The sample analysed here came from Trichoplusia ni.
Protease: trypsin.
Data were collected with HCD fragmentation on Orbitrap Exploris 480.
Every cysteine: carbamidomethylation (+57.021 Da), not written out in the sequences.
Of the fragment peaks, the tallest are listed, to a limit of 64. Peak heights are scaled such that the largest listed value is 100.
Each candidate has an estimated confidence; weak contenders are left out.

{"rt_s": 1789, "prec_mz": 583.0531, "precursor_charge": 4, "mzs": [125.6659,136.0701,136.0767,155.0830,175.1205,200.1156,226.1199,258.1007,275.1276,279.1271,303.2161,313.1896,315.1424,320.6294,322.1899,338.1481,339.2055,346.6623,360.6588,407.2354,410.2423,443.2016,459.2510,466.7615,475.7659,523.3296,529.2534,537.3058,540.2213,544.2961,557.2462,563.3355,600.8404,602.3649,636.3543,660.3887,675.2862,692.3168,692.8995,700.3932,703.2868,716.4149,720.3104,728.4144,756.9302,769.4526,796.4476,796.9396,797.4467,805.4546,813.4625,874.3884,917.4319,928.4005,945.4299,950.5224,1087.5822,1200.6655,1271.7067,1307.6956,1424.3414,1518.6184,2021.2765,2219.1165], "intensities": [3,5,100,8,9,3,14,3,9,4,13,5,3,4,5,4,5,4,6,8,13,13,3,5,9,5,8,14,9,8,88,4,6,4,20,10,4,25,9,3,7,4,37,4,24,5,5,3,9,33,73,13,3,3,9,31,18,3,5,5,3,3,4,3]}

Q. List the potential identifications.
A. [Carbamyl]-RDQNYPGAIAIHHPNVAEKR
Probability: 85%

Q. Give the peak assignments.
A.
mz,ion
175.1205,y1
303.2161,y2
602.3649,y5
716.4149,y6
813.4625,y7
407.2354,y7 2+
950.5224,y8
475.7659,y8 2+
1087.5822,y9
544.2961,y9 2+
1200.6655,y10
600.8404,y10 2+
1271.7067,y11
636.3543,y11 2+
692.8995,y12 2+
728.4144,y13 2+
756.9302,y14 2+
805.4546,y15 2+
537.3058,y15 3+
200.1156,b1
315.1424,b2
443.2016,b3
557.2462,b4
279.1271,b4 2+
720.3104,b5
360.6588,b5 2+
874.3884,b7
945.4299,b8
466.7615,y8-H2O 2+
796.4476,y15-H2O 2+
796.9396,y15-NH3 2+
540.2213,b4-NH3
703.2868,b5-NH3
928.4005,b8-NH3
529.2534,a4
692.3168,a5
917.4319,a8
155.0830,internal PG
226.1199,internal PGA
275.1276,internal HH
313.1896,internal GAIA
322.1899,internal AIH
339.2055,internal PGAI
410.2423,internal PGAIA
459.2510,internal AIHH
523.3296,internal PGAIAI
136.0767,Imm-Y

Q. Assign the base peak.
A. m/z 136.0767 is Imm-Y: the immonium ion of tyrosine.

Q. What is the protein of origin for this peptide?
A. Protease 1 (P15636, Achromobacter lyticus), residues 342 to 361.

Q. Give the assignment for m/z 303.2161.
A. At m/z 303.2161: y2, corresponding to the last 2 residues (KR), charge 1+.

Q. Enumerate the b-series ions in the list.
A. b1, b2, b3, b4, b5, b7 and b8.